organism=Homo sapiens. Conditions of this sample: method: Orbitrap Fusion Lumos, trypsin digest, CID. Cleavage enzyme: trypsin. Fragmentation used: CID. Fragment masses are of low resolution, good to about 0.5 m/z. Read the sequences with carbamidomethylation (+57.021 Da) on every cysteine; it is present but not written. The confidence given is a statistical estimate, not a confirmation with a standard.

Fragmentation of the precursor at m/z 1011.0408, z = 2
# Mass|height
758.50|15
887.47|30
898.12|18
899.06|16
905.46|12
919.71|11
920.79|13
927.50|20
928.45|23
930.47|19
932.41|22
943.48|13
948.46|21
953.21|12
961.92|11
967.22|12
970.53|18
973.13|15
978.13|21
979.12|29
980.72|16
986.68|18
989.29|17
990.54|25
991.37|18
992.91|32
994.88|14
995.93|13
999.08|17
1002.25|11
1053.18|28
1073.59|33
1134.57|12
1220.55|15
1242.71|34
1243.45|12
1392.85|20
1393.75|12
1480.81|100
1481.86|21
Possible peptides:
1. ILEGQPYFSVEAQTGIIR (confidence 90%)
Mods: none
Chemical formula: C92H145N23O28
Theoretical neutral mass: 2020.0629 Da
Error: +2.0 ppm
Explained intensity: 38%
Bond coverage: 7 of 17
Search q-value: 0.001
Protein: Cadherin-11 (CDH11, P55287)
Organism: Homo sapiens
Specificity: one end was not made by the enzyme
Identified fragments: 758.50 y7, 887.47 y8, 986.68 y9, 1073.59 y10, 1220.55 y11, 1480.81 y13, 898.12 y16²⁺, 948.46 b8, 1134.57 b10, 930.47 b8-H2O, 1002.25 parent-H2O²⁺, 1481.86 y13 M+1